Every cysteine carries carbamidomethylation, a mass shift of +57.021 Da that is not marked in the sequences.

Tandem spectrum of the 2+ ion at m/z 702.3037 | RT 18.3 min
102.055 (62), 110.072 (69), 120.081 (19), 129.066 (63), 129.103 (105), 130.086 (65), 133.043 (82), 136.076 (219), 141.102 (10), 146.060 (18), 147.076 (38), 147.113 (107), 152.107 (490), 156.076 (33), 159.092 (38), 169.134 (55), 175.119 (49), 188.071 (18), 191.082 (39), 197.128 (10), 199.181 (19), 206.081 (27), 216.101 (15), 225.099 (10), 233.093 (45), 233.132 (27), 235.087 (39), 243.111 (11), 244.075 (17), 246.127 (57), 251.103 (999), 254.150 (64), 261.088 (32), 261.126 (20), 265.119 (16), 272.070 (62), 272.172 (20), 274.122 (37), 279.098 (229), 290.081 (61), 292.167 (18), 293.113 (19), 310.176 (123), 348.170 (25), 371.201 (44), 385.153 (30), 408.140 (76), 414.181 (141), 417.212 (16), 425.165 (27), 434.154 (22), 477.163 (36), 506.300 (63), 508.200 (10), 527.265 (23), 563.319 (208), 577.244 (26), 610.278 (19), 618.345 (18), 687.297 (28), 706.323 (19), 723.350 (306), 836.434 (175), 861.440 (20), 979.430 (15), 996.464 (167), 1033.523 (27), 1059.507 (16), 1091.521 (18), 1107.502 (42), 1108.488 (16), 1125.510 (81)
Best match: DYECLCGK[+68.0262]YK [99%]
Calculated mass: 1402.5897 Da | Precursor error: +2.2 ppm | Explained intensity: 71% | Bonds covered: 8 of 9 | Species: Escherichia coli | Neutral mass: 1402.593 Da | Stretches of unproven order: D1-Y2
Peaks accounted for: 102.06 (immonium E), 129.10 (y1-H2O+), 130.09 (y1-NH3+), 133.04 (immonium C(cam)), 136.08 (immonium Y), 147.11 (y1+), 246.13 (internal CL-CO), 251.10 (a2+), 254.15 (internal GK[+68.0262]), 261.09 (b2-H2O+), 265.12 (internal YE-CO), 272.07 (internal EC-H2O), 274.12 (internal CL), 279.10 (b2+), 290.08 (internal EC), 292.17 (y2-H2O+), 293.11 (internal YE), 310.18 (y2+), 408.14 (b3+), 414.18 (internal CGK[+68.0262]), 417.21 (internal GK[+68.0262]Y), 434.15 (internal CLC), 506.30 (y3+), 527.27 (internal LCGK[+68.0262]), 563.32 (y4+), 577.24 (internal CGK[+68.0262]Y), 706.32 (y5-NH3+), 723.35 (y5+), 836.43 (y6+), 979.43 (y7-NH3+), 996.46 (y7+), 1107.50 (y8-H2O+), 1108.49 (y8-NH3+), 1125.51 (y8+)

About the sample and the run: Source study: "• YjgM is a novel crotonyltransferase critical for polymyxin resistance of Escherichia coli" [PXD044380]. The sample is from Escherichia coli. Peptides were produced with trypsin as the protease. The instrument was Q Exactive, and the fragmentation method was HCD.